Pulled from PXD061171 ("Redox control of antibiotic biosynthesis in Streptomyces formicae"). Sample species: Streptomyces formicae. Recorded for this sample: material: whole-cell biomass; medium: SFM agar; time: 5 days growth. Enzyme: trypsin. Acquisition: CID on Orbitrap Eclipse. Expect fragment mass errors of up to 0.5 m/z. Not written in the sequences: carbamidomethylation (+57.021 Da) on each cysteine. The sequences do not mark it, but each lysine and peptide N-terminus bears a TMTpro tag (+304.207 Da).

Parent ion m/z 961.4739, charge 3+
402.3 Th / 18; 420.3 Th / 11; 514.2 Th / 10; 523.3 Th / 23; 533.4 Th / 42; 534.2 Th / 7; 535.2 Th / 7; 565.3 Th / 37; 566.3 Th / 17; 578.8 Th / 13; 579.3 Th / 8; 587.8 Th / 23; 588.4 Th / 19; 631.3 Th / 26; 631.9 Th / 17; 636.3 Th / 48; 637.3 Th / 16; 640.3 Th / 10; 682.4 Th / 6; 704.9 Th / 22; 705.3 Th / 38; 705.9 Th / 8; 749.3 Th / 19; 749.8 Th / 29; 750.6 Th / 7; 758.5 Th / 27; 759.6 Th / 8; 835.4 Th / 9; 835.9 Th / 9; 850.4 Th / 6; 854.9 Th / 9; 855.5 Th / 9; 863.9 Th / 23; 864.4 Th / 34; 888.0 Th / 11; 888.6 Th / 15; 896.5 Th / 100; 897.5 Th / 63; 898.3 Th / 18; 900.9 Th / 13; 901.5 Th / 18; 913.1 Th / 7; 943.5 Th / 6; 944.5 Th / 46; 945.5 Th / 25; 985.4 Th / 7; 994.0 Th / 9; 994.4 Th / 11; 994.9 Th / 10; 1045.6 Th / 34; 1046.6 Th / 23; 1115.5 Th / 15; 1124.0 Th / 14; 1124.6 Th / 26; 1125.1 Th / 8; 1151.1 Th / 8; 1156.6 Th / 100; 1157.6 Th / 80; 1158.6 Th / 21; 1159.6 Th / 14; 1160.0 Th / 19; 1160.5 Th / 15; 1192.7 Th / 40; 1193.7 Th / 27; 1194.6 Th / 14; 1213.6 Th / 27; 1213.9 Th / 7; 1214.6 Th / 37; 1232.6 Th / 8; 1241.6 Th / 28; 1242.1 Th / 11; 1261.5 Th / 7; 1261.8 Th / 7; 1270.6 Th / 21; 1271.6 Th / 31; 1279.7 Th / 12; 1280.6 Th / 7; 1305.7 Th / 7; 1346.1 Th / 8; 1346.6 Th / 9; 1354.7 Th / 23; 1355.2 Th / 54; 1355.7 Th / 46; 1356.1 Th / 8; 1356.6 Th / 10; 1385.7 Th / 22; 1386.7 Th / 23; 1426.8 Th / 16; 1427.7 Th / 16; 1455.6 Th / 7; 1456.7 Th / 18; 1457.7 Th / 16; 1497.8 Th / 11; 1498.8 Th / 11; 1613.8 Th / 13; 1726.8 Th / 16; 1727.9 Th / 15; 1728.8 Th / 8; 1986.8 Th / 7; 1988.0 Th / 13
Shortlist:
1) DLPQWTFSFADGGPYPYAYQVR	high
Elemental formula: C131[13C]7H189N29[15N]2O37
Precursor error: -1.3 ppm
Intensity explained: 58%
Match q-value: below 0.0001
From protein: FAD-binding protein (KY5_6674, A0A291QJE3)
Precursor neutral mass: 2881.400 Da
Order taken from the database: P3-Q4, P14-Y15, P16-Y17, Q20-V21
Matched peaks: y3 at 402.3; b1 at 420.3; b2 at 533.4; y4 at 565.3; y4 M+1 at 566.3; y9 2+ at 578.8; y5 at 636.3; y5 M+1 at 637.3; b4 at 758.5; b4 M+1 at 759.6; b12 2+ at 835.4; b13-H2O 2+ at 854.9; b13 2+ at 863.9; y7 at 896.5; y7 M+1 at 897.5; b5 at 944.5; b5 M+1 at 945.5; b15 2+ at 994.0; b6 at 1045.6; b6 M+1 at 1046.6; b17 2+ at 1124.0; y9 at 1156.6; y9 M+1 at 1157.6; b7 at 1192.7; b7 M+1 at 1193.7; y10 at 1213.6; b19 2+ at 1241.6; y11 at 1270.6; b8 at 1279.7; b8 M+1 at 1280.6; b21 2+ at 1355.2; y12 at 1385.7; y12 M+1 at 1386.7; b9 at 1426.8; b9 M+1 at 1427.7; y13 at 1456.7; y13 M+1 at 1457.7; b10 at 1497.8; b10 M+1 at 1498.8; b13 at 1726.8; b13 M+1 at 1727.9; b15 at 1986.8